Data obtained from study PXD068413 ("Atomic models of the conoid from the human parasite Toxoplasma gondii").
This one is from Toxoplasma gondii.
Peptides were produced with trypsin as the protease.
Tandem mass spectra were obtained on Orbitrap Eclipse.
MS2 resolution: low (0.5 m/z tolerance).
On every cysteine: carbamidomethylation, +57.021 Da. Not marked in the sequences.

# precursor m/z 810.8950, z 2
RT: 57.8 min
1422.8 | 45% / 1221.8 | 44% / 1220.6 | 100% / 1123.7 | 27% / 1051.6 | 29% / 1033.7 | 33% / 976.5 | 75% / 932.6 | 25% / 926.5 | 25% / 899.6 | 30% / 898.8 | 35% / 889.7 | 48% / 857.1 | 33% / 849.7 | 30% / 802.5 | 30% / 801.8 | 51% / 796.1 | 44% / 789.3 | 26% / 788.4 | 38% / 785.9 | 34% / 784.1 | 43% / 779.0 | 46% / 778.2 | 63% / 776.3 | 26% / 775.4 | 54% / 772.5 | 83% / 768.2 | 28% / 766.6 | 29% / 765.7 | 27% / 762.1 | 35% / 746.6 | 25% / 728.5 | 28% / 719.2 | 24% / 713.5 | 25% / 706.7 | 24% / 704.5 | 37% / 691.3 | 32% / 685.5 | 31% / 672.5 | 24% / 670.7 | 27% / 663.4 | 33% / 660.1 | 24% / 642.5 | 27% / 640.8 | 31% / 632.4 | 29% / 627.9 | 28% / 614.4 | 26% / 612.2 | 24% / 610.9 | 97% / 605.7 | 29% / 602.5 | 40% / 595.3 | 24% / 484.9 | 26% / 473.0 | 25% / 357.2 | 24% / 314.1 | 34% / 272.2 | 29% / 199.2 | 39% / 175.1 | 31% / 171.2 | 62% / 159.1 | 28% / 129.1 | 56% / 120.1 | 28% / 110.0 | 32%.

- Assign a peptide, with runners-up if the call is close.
  VVSDPFSNACGQLAR (99%)

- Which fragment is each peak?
  y1	175.1
y6	704.5
y7	775.4
y9	976.5
y10	1123.7
y11	1220.6
y11 2+	610.9
y13	1422.8
b2	199.2
a2	171.2
parent-H2O 2+	801.8
imm(F)	120.1
y7 iso1	776.3
y11 iso1	1221.8

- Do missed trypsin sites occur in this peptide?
  None.